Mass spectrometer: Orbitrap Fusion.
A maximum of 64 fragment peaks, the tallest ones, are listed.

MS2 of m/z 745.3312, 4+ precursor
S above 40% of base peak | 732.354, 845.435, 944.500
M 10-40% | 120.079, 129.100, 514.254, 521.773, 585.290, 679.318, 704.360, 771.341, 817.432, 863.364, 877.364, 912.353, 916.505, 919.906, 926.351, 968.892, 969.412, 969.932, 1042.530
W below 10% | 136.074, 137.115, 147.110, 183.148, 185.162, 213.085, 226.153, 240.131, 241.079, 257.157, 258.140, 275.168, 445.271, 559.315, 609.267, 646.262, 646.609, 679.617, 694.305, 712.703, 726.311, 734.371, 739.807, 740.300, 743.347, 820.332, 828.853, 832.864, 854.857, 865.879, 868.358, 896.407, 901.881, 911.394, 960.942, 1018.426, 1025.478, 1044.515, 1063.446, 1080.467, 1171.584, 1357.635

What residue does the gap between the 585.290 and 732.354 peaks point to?
The gap is 147.064, which matches phenylalanine (F), residue mass 147.068.

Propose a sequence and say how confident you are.
RLEDAFIVIS(+79.97)DS(+79.97)DGEEPKEENGLQK
Confidence: confident, 99%
Could also be: none in contention

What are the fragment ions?
120.079 immonium F | 129.100 y1-18 | 147.110 y1 | 226.153 internal-PK | 257.157 y2-18 | 258.140 y2-17 | 275.168 y2 | 445.271 y4 | 514.254 b4 | 521.773 y9^2 | 559.315 y5 | 585.290 b5 | 679.318 y12^2 | 704.360 a6 | 732.354 b6 | 771.341 y14-98^2 | 820.332 y14^2 | 828.853 y15-98^2 | 845.435 b7 | 912.353 y16-98^2 | 916.505 a8 | 944.500 b8 | 1018.426 y18-98^2 | 1042.530 y9 | 1171.584 y10 | 1357.635 y12